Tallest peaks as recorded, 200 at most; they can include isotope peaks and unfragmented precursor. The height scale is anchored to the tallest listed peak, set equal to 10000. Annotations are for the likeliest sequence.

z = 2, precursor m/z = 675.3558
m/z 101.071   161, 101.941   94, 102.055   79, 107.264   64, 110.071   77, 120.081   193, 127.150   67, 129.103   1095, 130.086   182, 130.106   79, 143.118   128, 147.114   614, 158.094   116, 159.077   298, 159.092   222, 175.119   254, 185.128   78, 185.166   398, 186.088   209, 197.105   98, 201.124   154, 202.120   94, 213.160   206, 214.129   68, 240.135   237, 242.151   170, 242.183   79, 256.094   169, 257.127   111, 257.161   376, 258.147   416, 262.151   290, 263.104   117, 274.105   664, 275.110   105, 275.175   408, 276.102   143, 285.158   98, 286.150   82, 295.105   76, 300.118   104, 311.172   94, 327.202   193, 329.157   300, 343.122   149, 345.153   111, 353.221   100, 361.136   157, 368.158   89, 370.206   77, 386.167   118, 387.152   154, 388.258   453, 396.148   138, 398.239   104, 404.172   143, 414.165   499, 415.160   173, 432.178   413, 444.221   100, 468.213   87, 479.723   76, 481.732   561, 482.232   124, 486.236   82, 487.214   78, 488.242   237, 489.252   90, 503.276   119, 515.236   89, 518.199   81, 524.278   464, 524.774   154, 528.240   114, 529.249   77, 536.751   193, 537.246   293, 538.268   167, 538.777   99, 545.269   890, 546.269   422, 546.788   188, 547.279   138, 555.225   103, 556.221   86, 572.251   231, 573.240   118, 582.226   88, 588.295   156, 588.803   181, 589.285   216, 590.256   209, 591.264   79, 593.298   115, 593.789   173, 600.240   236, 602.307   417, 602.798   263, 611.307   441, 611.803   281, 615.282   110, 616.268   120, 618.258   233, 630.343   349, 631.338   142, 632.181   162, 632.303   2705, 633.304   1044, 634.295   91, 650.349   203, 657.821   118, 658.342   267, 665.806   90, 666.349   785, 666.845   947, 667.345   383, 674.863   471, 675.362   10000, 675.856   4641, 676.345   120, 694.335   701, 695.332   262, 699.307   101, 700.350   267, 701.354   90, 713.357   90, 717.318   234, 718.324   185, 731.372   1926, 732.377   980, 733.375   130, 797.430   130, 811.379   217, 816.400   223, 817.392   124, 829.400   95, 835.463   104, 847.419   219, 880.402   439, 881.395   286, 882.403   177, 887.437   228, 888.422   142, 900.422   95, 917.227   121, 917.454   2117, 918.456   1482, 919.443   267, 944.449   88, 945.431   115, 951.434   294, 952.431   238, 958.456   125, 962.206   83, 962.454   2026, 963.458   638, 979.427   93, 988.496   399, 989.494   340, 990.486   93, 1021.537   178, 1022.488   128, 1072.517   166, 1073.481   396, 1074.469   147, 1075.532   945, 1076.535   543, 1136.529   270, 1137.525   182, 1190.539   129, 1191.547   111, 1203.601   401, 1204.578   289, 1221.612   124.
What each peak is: 147.114 y1+, 275.175 y2+, 388.258 y3+, 503.276 y4+, 650.349 y5+, 835.463 y7+, 1021.537 y8+, 214.129 b2+, 329.157 b3+, 515.236 b4+, 572.251 b5+, 700.350 b6+, 847.419 b7+, 962.454 b8+, 481.732 b8++, 1075.532 b9+, 538.268 b9++, 1203.601 b10+, 602.307 b10++, 129.103 y1-H2O+, 130.086 y1-NH3+, 257.161 y2-H2O+, 258.147 y2-NH3+, 197.105 b2-NH3+, 555.225 b5-NH3+, 829.400 b7-H2O+, 944.449 b8-H2O+, 945.431 b8-NH3+, 593.298 b10-H2O++, 593.789 b10-NH3++, 666.349 parent-H2O++, 666.845 parent-NH3++, 101.071 Q immonium, 120.081 F immonium, 159.092 W immonium, 130.106 y1-H2O+ 13C, 482.232 b8++ 13C, 667.345 parent-NH3++ 13C, 701.354 b6+ 13C, 963.458 b8+ 13C, 1076.535 b9+ 13C
Peptide: GRDWGKFDIQK, 99%
Chemical formula: C61H92N18O17; Mass error: +6.1 ppm; Intensity explained: 23%; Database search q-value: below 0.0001
Probably mixed in: TGDSAWVSGPESR (2+, m/z 674.81): 159.077 b2+, 175.119 y1+, 262.151 y2+, 274.105 b3+, 361.136 b4+, 488.242 y4+, 545.269 y5+, 632.303 y6+, 717.318 b7+, 731.372 y7+, 917.454 y8+, 1190.539 y11+

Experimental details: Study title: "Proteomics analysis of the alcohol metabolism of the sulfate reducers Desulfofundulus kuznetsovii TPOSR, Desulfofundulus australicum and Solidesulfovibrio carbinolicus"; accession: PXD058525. Sample details: material: cells; genotype: wild type; treatment: electron donor: methanol; dose: 20 mM; medium: sulfate basal medium with cobalt and vitamin B12; time: mid-exponential phase. Digested with trypsin. Fragmentation: HCD; instrument: Orbitrap Exploris 480.